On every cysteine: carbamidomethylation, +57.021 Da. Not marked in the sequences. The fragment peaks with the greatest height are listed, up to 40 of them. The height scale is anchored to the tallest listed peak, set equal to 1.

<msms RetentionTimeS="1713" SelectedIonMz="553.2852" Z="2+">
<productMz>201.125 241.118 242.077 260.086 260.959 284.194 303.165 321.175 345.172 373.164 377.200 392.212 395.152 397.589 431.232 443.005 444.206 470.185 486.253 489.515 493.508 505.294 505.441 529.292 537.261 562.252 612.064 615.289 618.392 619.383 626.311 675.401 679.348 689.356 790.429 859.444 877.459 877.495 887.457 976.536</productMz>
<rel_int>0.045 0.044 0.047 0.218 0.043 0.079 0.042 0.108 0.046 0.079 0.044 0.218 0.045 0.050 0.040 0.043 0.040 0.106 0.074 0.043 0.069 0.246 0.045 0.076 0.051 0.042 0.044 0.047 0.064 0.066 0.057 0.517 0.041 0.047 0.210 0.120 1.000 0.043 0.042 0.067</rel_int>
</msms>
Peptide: EVSDGLLASSK
Conf.: confident, 99%
Could also be: none in contention
Elemental formula: C46H80N12O19 | Precursor error: -9.4 ppm | Matched intensity: 70% | Bonds covered: 7 of 10 | Observed mass: 1104.556 Da | Order not shown by the fragments: G5-L6, S9-K11
Fragment matches:
201.125,a2
242.077,int. SDG-H2O
260.086,int. SDG
284.194,int. GLL
303.165,y3-H2O
321.175,y3
392.212,y4
470.185,b5-H2O
505.294,y5
675.401,y7
790.429,y8
859.444,y9-H2O
877.459,y9
976.536,y10

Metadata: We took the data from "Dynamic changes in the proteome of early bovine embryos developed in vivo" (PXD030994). The analysed material came from Bos taurus. Sample details: strain: Holstein (donor dams); material: pooled embryos; setting: developed in vivo; time: 8-12 cell stage. Proteins were subjected to digestion with trypsin. Acquisition was done on timsTOF Pro.